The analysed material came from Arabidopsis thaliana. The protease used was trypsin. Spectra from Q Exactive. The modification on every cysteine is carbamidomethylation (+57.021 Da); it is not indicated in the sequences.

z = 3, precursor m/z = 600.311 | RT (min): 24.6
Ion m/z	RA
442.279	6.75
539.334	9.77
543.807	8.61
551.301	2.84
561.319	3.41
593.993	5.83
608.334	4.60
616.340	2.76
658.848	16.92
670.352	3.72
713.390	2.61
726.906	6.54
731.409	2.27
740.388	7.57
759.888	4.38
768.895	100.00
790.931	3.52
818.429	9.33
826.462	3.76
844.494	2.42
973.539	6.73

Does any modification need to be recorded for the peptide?
No, there is none to report.

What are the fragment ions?
y6 at 731.409 | y7 +L at 844.494 | y10²⁺ +GGQ at 543.807 | y11²⁺ +E at 608.334 | y12²⁺ +T at 658.848 | y13²⁺ +Y at 740.388 | y14²⁺ +G at 768.895 | y15²⁺ +V at 818.429 | y14-H2O²⁺ at 759.888

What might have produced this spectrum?
YVGYTEGGQLTEAVRR (near certain, 99%)

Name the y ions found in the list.
y6, y7, y10, y11, y12, y13, y14 and y15.